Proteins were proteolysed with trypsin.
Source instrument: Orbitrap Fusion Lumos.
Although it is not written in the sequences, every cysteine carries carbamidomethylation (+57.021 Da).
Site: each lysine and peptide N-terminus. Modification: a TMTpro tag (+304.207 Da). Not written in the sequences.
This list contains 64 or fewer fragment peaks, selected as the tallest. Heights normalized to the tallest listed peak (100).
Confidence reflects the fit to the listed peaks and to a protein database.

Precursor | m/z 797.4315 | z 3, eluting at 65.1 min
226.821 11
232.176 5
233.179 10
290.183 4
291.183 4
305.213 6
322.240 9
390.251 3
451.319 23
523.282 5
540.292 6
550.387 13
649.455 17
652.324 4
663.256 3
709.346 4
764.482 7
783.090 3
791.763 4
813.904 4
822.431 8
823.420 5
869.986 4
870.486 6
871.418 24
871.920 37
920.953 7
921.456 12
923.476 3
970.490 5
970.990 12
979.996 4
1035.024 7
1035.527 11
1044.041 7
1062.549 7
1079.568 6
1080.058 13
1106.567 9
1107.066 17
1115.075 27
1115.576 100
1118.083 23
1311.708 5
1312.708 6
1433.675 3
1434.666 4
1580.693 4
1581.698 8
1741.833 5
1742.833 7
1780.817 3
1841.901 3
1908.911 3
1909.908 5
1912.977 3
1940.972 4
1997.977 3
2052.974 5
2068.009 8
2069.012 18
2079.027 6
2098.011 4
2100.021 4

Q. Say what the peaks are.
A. 451.319 [y1 +K], 550.387 [y2 +V], 649.455 [y3 +V], 764.482 [y4 +D], 1311.708 [y9], 869.986 [y13++], 523.282 [b1 +W[Dioxidation]], 652.324 [b2 +E], 709.346 [b3 +G], 822.431 [b4 +I], 923.476 [b5 +T], 1079.568 [b6 +R], 540.292 [b6++], 813.904 [b11++], 1741.833 [b12 +D], 871.418 [b12++], 920.953 [b13++ +V], 970.490 [b14++ +V], 1062.549 [b6-NH3], 791.763 [p-NH3+++], 663.256 [int PYSAED], 305.213 [intact tag], 870.486 [y13++ isotope], 871.920 [b12++ isotope], 921.456 [b13++ isotope], 970.990 [b14++ isotope], 1312.708 [y9 isotope], 1742.833 [b12 isotope]

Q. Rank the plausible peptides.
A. {"W[Dioxidation]EGITRPYSAEDVVK": "probable, 90%"}

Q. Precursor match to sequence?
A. Using the theoretical m/z of 797.4331, one obtains an error of -2.0 ppm.